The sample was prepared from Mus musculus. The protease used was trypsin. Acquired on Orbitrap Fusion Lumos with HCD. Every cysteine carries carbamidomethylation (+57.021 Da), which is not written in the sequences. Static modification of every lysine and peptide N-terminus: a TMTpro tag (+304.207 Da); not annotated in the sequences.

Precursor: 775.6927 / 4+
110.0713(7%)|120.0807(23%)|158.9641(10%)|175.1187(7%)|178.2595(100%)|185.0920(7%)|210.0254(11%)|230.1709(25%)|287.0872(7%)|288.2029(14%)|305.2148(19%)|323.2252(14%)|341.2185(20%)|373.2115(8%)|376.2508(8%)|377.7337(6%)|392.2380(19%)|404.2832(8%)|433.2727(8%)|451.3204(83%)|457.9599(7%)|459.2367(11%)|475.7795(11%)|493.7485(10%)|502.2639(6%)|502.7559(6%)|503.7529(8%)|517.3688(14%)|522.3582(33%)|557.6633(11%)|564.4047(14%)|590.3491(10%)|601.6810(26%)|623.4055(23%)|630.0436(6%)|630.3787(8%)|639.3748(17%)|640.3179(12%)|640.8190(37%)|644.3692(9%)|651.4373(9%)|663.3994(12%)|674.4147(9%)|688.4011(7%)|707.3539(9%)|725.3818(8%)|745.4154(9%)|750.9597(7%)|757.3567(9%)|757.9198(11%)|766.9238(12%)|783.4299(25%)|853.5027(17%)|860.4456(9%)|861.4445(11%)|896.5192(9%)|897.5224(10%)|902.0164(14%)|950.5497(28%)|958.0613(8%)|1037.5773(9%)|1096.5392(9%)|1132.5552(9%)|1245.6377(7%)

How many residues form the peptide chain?
Its length is 20 residues.

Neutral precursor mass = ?
A neutral mass of 3098.742 Da follows from (m/z − 1.00728) × 4.

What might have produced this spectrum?
#1 VIHEVGKESTNIFSPSDSLK: 0.99

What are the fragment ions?
y1 451.3204, y6 950.5497, b11^3 601.6810, immonium F 120.0807, b4^2 392.2380, intact tag 305.2148, y5 853.5027, b12^3 639.3748, b2 517.3688, y2 564.4047, b11^2 902.0164, y6^2 475.7795, y3 651.4373, y7 1037.5773, b1 404.2832, b7^3 457.9599, immonium H 110.0713, b8^2 750.9597, b13^3 688.4011

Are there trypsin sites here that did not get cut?
Missed cleavage count: 1; located after K7.